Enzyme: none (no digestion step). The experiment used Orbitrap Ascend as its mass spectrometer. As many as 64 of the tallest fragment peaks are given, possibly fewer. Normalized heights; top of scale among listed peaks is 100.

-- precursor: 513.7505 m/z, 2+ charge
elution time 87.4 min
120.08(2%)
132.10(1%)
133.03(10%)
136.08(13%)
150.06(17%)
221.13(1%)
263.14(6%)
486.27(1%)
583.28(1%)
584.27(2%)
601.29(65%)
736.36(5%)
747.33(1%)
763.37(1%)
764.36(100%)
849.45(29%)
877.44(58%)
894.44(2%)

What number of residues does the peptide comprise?
Length: 8 residues.

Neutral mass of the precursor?
Using (m/z − 1.00728) × 2, the mass is 1025.486 Da.

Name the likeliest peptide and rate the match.
1. RDLTDYLM [0.85]
2. TERVDYLM [0.10]
Different peptides fit this precursor.

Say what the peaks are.
immonium Y 136.08; y1 150.06; y2 263.14; b4 486.27; b5-H2O 583.28; b5-NH3 584.27; b5 601.29; a6 736.36; b6-NH3 747.33; b6 764.36; a7 849.45; b7 877.44

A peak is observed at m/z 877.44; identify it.
It is b7 at m/z 877.44: the first 7 residues (RDLTDYL), charge 1+.

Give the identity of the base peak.
The peak at m/z 764.36 comes from b6, that is, the first 6 residues (RDLTDY), charge 1+.

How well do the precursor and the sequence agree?
Referenced to the computed m/z of 513.7499, the error is +1.2 ppm.